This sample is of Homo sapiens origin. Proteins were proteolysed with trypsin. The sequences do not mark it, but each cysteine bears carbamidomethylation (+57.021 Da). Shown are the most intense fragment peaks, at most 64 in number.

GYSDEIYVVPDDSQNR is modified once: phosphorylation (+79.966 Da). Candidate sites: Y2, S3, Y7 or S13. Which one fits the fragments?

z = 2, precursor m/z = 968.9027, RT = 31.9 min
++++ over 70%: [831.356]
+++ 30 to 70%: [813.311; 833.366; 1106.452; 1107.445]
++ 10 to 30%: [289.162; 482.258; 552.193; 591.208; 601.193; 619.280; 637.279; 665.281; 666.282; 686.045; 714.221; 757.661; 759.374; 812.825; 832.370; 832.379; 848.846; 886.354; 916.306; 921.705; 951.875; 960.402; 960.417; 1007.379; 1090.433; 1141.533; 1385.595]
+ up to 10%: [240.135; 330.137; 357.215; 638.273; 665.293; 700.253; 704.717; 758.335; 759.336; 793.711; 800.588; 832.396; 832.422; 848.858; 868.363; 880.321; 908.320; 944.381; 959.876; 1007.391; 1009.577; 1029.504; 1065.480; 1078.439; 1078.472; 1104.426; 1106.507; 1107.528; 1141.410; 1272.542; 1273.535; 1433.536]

It is Y7, and not S3, that fits b5 at 552.193, b6 at 665.281 and y11 at 1385.595. Judged by b5 at 552.193, b6 at 665.281 and y11 at 1385.595, the fit is to Y7 and not to Y2. With the modification on Y7 there is a fit to y7 at 831.356, b8 at 1007.379 and b9 at 1106.452; with it on S13 there is not. The modification is on Y7: GYSDEIY(+79.97)VVPDDSQNR.

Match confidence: near certain
Assigned peaks:
y2	289.162
y5	619.280
y7	831.356
y9	1029.504
y10	1272.542
y11	1385.595
b5	552.193
b6	665.281
b7	908.320
b8	1007.379
b9	1106.452
b12	1433.536
p-NH3^2	960.402
internal DEIY(+79.97)	601.193
y10 M+1	1273.535